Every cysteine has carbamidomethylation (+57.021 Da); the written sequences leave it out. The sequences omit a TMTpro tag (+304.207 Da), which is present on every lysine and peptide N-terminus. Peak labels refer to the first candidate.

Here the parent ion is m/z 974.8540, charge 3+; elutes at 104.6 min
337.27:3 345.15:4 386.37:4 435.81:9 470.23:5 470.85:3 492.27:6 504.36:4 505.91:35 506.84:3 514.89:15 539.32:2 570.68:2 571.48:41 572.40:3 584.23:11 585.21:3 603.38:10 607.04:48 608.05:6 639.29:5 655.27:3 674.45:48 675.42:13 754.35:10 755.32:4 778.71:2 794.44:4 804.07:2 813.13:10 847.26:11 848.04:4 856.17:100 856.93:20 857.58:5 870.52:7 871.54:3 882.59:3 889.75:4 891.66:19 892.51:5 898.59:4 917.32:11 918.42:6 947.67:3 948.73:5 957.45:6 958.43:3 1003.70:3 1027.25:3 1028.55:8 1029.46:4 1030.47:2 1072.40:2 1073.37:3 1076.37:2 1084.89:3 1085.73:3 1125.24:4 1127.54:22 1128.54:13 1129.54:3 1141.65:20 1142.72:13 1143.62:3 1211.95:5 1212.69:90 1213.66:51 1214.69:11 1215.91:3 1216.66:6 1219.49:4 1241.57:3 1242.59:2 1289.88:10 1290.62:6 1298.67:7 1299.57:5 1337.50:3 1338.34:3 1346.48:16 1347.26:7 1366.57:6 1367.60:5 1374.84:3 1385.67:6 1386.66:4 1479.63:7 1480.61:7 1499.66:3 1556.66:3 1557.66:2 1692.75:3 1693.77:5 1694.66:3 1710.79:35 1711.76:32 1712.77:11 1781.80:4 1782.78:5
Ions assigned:
mz,ion
345.15,y3
492.27,y4
639.29,y5
754.35,y6
917.32,y7
1127.54,y9
1241.57,y10
1298.67,y11
1385.67,y12
1499.66,y13
1556.66,y14
1710.79,y16
856.17,y16(2+)
1781.80,y17
891.66,y17(2+)
1125.24,y22(2+)
504.36,b2
603.38,b3
674.45,b4
870.52,b6
435.81,b6(2+)
957.45,b7
1028.55,b8
514.89,b8(2+)
1141.65,b9
571.48,b9(2+)
1212.69,b10
607.04,b10(2+)
813.13,b15(2+)
898.59,b17(2+)
1003.70,b19(2+)
1289.88,b23(2+)
1346.48,b24(2+)
1374.84,b25(2+)
1692.75,y16-H2O
1693.77,y16-NH3
675.42,b4 iso1
755.32,y6 iso1
871.54,b6 iso1
918.42,y7 iso1
958.43,b7 iso1
1029.46,b8 iso1
1128.54,y9 iso1
1213.66,b10 iso1
1242.59,y10 iso1
1299.57,y11 iso1
1386.66,y12 iso1
1557.66,y14 iso1
1694.66,y16-NH3 iso1
1711.76,y16 iso1
1782.78,y17 iso1
Sequences that fit: {"AQVAPVSALAPGGNSGNPIYDFFLGR": 0.99}
PTMs: only the fixed ones; Intensity explained: 73%; Backbone bonds with an ion: 21 of 25; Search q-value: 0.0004; Source protein: Delta(14)-sterol reductase TM7SF2 (TM7SF2, O76062); Protein's organism: Homo sapiens; Measured neutral mass: 2921.540 Da

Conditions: Sample organism: Homo sapiens. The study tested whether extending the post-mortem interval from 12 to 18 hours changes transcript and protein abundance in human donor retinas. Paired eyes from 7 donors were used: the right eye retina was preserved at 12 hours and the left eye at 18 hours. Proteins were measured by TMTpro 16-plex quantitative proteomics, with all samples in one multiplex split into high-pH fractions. Conditions of this sample: material: retina (macular punch inferior to fovea); mixed in multiplex: post-mortem interval 12 h and 18 h, 7 donors; fraction: high pH fraction 34% acetonitrile. Cleaved with trypsin. Run on Orbitrap Eclipse, fragmented with CID. Fragment tolerance: 0.5 m/z.